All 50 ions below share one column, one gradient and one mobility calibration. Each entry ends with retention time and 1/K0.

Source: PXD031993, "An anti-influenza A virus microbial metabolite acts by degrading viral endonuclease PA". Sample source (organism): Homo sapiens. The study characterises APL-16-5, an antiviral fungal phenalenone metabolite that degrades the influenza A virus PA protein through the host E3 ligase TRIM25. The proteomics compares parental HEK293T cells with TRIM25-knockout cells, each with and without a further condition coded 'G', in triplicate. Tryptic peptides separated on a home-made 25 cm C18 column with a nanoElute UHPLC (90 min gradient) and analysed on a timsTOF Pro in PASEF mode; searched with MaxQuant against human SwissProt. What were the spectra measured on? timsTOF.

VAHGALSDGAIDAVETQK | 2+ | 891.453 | 31.3 min | 1.140
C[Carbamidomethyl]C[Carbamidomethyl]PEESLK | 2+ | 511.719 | 11.9 min | 0.880
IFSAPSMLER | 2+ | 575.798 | 50.3 min | 0.892
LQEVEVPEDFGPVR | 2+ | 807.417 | 56.8 min | 1.070
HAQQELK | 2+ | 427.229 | 6.0 min | 0.800
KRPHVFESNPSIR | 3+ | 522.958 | 11.3 min | 0.868
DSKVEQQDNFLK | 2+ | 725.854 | 24.0 min | 1.027
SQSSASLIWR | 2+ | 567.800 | 40.6 min | 0.889
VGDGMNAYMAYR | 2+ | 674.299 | 40.2 min | 0.981
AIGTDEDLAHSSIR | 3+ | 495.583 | 25.6 min | 0.824
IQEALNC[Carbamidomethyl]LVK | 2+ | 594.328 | 40.3 min | 0.926
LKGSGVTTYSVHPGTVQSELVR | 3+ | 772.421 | 35.6 min | 0.990
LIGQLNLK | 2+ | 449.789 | 41.1 min | 0.828
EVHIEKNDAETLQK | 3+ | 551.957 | 12.9 min | 0.824
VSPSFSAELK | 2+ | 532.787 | 35.7 min | 0.876
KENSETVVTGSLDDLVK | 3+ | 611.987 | 49.3 min | 0.915
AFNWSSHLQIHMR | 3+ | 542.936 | 47.6 min | 0.831
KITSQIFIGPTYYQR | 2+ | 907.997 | 49.6 min | 1.129
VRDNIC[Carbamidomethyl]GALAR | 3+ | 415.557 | 19.7 min | 0.792
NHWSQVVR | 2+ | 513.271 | 14.3 min | 0.860
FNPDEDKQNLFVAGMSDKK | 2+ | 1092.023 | 38.4 min | 1.249
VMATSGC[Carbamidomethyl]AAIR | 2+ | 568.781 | 18.1 min | 0.892
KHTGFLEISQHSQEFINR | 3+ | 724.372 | 35.8 min | 0.913
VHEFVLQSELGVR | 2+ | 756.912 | 48.8 min | 1.046
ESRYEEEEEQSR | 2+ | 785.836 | 7.6 min | 1.015
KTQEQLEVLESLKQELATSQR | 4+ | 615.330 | 63.0 min | 0.847
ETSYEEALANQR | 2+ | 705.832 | 27.2 min | 0.982
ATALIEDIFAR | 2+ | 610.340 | 73.5 min | 0.927
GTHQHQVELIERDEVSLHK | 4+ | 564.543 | 22.2 min | 0.823
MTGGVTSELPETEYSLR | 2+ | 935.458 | 52.1 min | 1.116
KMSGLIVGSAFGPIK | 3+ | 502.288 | 56.6 min | 0.780
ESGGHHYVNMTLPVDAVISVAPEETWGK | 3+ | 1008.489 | 74.3 min | 1.080
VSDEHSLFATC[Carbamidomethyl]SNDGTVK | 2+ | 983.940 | 29.7 min | 1.165
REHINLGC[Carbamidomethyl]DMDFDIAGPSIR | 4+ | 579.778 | 57.3 min | 0.900
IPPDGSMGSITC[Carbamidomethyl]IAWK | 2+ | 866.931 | 65.1 min | 1.098
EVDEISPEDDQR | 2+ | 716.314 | 18.7 min | 0.982
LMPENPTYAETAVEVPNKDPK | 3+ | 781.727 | 41.9 min | 1.065
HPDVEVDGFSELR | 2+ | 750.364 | 43.1 min | 1.049
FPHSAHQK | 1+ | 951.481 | 6.5 min | 1.182
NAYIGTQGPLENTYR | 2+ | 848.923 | 41.2 min | 1.087
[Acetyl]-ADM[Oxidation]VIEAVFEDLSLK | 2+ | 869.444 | 78.0 min | 1.099
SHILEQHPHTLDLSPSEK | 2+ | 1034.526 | 24.7 min | 1.197
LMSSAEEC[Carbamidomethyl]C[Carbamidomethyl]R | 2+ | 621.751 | 10.9 min | 0.913
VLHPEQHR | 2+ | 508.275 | 6.6 min | 0.868
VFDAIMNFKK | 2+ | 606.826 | 48.6 min | 0.945
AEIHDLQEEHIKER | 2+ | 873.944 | 13.4 min | 1.105
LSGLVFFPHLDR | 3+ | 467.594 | 70.6 min | 0.810
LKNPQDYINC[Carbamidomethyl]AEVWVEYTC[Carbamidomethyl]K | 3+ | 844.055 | 75.6 min | 0.975
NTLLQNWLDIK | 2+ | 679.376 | 81.1 min | 0.982
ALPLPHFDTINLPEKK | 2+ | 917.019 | 59.4 min | 1.159